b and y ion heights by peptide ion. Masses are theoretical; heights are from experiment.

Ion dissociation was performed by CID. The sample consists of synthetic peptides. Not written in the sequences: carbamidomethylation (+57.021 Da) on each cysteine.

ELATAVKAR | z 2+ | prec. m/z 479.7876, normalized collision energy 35
175.12 12 y1
237.16 1 y4++
243.13 22 b2
246.16 20 y2
272.68 9 y5++
314.17 10 b3
323.21 25 y6++
357.21 3 b7++
358.72 100 y7++
374.25 49 y3
392.73 1 b8++
415.22 50 b4
415.27 50 y8++
473.32 58 y4
486.26 2 b5
544.36 56 y5
585.32 7 b6
645.40 62 y6
713.42 2 b7
716.44 73 y7
784.46 8 b8
829.53 1 y8

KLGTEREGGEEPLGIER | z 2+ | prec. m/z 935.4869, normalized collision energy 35
299.21 1 b3
304.16 2 y2
400.26 2 b4
417.25 1 y3
436.24 2 b8++
464.75 1 b9++
474.27 6 y4
500.26 1 y9++
529.27 3 b10++
529.30 3 b5
587.35 1 y5
593.29 1 y11++
642.31 2 b12++
671.34 32 y12++
684.40 100 y6
685.40 25 b6
727.37 4 b14++
735.86 4 y13++
783.91 10 b15++
786.39 8 y14++
813.45 34 y7
814.44 34 b7
814.90 34 y15++
848.43 6 b16++
871.44 46 y16++
871.46 46 b8
928.48 5 b9
942.49 1 y8
999.51 7 y9
1056.53 30 y10
1057.53 41 b10
1185.57 15 y11
1186.57 70 b11
1283.62 1 b12
1341.68 3 y12
1396.71 5 b13
1453.73 4 b14
1470.72 2 y13
1566.81 3 b15
1571.77 1 y14
1628.79 1 y15
1695.85 23 b16

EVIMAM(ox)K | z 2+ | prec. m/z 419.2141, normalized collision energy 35
147.11 3 y1
229.12 8 b2
248.62 1 y4++
294.15 24 y2
305.16 41 y5++
342.20 2 b3
365.19 86 y3
473.24 2 b4
496.23 100 y4
544.28 1 b5
609.31 34 y5
691.32 2 b6
708.38 1 y6

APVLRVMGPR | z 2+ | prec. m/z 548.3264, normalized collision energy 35
169.10 24 b2
175.12 14 y1
268.17 24 b3
269.18 11 b5++
272.17 14 y2
280.15 1 y5++
318.71 1 b6++
329.19 47 y3
358.21 7 y6++
381.25 15 b4
384.23 2 b7++
412.74 3 b8++
414.75 20 y7++
460.23 62 y4
461.27 15 b9++
464.28 17 y8++
512.81 45 y9++
537.35 49 b5
559.30 100 y5
636.42 22 b6
715.40 6 y6
767.46 82 b7
824.48 51 b8
828.49 9 y7
921.53 40 b9
927.56 6 y8
1024.61 1 y9

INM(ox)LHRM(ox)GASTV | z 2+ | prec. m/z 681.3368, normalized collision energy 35
219.13 1 y2
228.13 7 b2
306.17 2 y3
375.17 18 b3
377.20 1 y4
391.21 1 b6++
434.22 2 y5
437.71 3 y8++
464.73 5 b7++
488.25 11 b4
493.24 12 b8++
494.26 5 y9++
528.76 100 b9++
567.77 35 y10++
572.27 81 b10++
581.26 10 y6
622.80 40 b11++
625.31 85 b5
737.36 67 y7
781.41 27 b6
874.42 60 y8
928.45 9 b7
985.47 3 b8
987.50 23 y9
1056.51 10 b9
1134.54 5 y10
1143.54 1 b10
1248.58 1 y11

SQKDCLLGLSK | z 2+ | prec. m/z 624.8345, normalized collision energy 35
216.10 20 b2
234.14 23 y2
259.17 1 y5++
310.13 1 b5++
344.19 6 b3
347.23 9 y3
404.25 39 y4
453.24 1 y8++
459.22 16 b4
508.27 3 b9++
517.29 100 y9++
517.33 100 y5
581.32 6 y10++
619.25 2 b5
630.42 5 y6
732.33 7 b6
790.45 21 y7
845.42 12 b7
902.44 3 b8
905.48 26 y8
1015.52 8 b9
1033.57 14 y9
1102.56 1 b10

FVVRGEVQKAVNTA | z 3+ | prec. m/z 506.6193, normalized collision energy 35
191.10 5 y2
247.14 18 b2
251.66 1 b4++
280.17 1 b5++
302.18 1 y6++
305.15 4 y3
344.69 3 b6++
346.21 2 b3
366.21 2 y7++
394.23 9 b7++
404.21 1 y4
415.74 2 y8++
458.26 8 b8++
475.25 5 y5
480.26 3 y9++
502.31 1 b4
522.30 3 b9++
557.82 9 b10++
559.34 2 b5
586.82 2 y11++
603.35 4 y6
607.36 28 b11++
636.36 38 y12++
664.38 31 b12++
685.89 2 y13++
688.38 7 b6
714.90 100 b13++
731.40 4 y7
787.45 6 b7
830.47 1 y8
915.50 4 b8
1016.54 1 y10
1043.60 1 b9